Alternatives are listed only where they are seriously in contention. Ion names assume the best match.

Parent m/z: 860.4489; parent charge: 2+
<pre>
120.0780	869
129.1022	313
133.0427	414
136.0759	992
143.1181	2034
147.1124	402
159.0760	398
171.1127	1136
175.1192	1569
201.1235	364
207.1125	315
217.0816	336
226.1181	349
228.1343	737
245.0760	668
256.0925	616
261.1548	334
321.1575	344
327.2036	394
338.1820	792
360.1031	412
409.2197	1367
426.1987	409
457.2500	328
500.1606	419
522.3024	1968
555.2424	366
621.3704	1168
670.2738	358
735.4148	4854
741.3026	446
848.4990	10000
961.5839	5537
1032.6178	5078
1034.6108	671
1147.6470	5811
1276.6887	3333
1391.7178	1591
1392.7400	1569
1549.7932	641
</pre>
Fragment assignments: 175.1192: y(1) +R, 338.1820: y(2) +Y, 409.2197: y(3) +A, 522.3024: y(4) +L, 621.3704: y(5) +V, 735.4148: y(6) +N, 848.4990: y(7) +I, 961.5839: y(8) +I, 1032.6178: y(9) +A, 1147.6470: y(10) +D, 1276.6887: y(11) +E, 1391.7178: y(12) +D, 1549.7932: y(14) +GT, 171.1127: b(2) +GL, 228.1343: b(3) +G, 321.1575: y(2)-NH3, 426.1987: b(5)-H2O, 555.2424: b(6)-H2O, 670.2738: b(7)-H2O, 741.3026: b(8)-H2O, 143.1181: a(2), 159.0760: internal GT, 217.0816: internal TD, 245.0760: internal DE, 327.2036: internal INV, 360.1031: internal DED, 136.0759: Y immonium
Top candidate: GLGTDEDAIINVLAYR [almost certain, 99%]
Modified residues: none | Formula: C75H122N20O26 | Calculated monoisotopic mass: 1718.8839 Da | Precursor mass error: -0.4 ppm | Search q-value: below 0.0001

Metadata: The sample was sourced from Ovis aries. Sample conditions: material: primary lymphatic muscle cells (cultured); medium: DMEM high glucose with 10% fetal bovine serum; pooling: cells pooled from three sheep by leg of origin. Proteolytic enzyme: trypsin. Instrument = Q Exactive.